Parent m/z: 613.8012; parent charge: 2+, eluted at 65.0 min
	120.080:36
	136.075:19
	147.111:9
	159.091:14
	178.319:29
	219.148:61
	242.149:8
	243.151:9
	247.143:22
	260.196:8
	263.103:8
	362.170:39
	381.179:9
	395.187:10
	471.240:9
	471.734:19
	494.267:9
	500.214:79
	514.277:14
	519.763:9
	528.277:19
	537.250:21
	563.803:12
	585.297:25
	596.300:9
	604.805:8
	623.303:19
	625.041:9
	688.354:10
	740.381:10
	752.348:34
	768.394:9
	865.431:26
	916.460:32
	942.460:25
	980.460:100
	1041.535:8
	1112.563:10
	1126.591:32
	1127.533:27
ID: VFDLEELSM[Oxidation]K [high, 99%]
Chemical formula: C54H87N11O19S
Mass error: -1.8 ppm
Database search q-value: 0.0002
Fragment annotation:
* 147.111 = y1
* 381.179 = y3
* 494.267 = y4
* 623.303 = y5
* 752.348 = y6
* 865.431 = y7
* 980.460 = y8
* 1127.533 = y9
* 247.143 = b2
* 362.170 = b3
* 688.354 = y6-CH4SO
* 916.460 = y8-CH4SO
* 219.148 = a2
* 263.103 = int. FD
* 120.080 = immonium F

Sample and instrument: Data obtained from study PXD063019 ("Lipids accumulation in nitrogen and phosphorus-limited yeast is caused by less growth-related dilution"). Organisms in this study: Yarrowia lipolytica and Rhodotorula toruloides. The sample: strain: IFO0880; material: cells; method: label-free data-dependent acquisition, Orbitrap Fusion Lumos. Digest: trypsin. Fragmented using HCD.